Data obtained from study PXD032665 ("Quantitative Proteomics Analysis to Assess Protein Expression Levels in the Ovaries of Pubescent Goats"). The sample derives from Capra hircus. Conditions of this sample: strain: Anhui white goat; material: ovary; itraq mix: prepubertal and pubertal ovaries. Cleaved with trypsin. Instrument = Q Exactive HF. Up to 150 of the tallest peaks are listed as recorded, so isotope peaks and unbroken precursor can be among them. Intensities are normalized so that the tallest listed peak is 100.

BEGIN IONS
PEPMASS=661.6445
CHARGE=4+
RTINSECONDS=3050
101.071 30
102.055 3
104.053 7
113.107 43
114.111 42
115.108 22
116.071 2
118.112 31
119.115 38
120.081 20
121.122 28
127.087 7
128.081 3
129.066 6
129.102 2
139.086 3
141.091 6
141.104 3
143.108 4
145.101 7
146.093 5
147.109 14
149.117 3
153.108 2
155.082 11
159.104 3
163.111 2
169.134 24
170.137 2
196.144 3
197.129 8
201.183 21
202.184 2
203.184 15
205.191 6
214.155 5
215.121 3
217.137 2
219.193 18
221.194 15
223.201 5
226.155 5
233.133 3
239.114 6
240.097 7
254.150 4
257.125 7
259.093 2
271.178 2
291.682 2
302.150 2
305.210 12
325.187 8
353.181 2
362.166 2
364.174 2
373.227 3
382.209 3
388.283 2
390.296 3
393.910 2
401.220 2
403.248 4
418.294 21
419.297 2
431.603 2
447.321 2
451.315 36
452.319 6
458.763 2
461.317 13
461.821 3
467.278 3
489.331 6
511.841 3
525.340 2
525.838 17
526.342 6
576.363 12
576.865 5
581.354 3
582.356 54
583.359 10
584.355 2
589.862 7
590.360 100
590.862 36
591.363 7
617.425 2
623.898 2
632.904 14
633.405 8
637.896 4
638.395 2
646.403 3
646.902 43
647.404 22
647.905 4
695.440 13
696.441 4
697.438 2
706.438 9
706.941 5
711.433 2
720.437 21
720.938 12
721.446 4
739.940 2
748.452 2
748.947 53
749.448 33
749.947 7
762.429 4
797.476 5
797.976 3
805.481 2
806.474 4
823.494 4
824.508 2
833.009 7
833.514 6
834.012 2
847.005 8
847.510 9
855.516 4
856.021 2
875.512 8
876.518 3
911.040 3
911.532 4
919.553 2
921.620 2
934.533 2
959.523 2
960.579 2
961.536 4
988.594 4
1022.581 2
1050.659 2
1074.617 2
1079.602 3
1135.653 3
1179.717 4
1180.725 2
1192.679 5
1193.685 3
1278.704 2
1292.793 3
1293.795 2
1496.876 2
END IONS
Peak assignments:
101.07,imm Q
102.06,imm E
104.05,imm M
113.11,tag reporter
114.11,tag reporter
115.11,tag reporter
118.11,tag reporter
119.12,tag reporter
121.12,tag reporter
127.09,int. GP-CO
155.08,int. GP
169.13,int. PV-CO
170.14,int. PV-CO isotope
197.13,int. PV
254.15,int. GPV
257.13,int. QQ
259.09,int. EE
291.68,y2++
302.15,int. FGP
305.21,cleaved tag
325.19,int. PVQ
382.21,int. GPVQ
390.30,a1
418.29,b1
419.30,b1 isotope
451.32,y1
452.32,y1 isotope
461.32,b3++
461.82,b3++ isotope
489.33,b2
525.84,b4++
526.34,b4++ isotope
581.35,b5-H2O++
582.36,y2
583.36,y2 isotope
590.36,b5++
590.86,b5++ isotope
591.36,b5++ 2nd isotope
637.90,b6-H2O++
638.40,b6-H2O++ isotope
646.90,b6++
647.40,b6++ isotope
647.91,b6++ 2nd isotope
695.44,y3
696.44,y3 isotope
711.43,b7-H2O++
720.44,b7++
720.94,b7++ isotope
721.45,b7++ 2nd isotope
739.94,b8-H2O++
748.95,b8++
749.45,b8++ isotope
749.95,b8++ 2nd isotope
762.43,int. AK[+304.2054]EE
797.48,b9++
797.98,b9++ isotope
805.48,y4-H2O
806.47,y4-NH3
823.49,y4
847.01,b10++
847.51,b10++ isotope
911.04,b11++
921.62,b3
934.53,y5-NH3
1179.72,b5
1180.73,b5 isotope
1292.79,b6
1293.80,b6 isotope
1496.88,b8
Suggested sequence: [+304.2054]-IAK[+304.2054]EEIFGPVQQIMK[+304.2054]
Probability correct: 99%
PTMs: an iTRAQ 8-plex tag on the N-terminus, an iTRAQ 8-plex tag on K3 and an iTRAQ 8-plex tag on K15; Molecular formula: C100[13C]21H203N28[15N]3O31S; Theoretical neutral mass: 2642.5598 Da; Intensity explained: 71%; Bonds covered: 14 of 14; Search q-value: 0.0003; Measured neutral mass: 2642.549 Da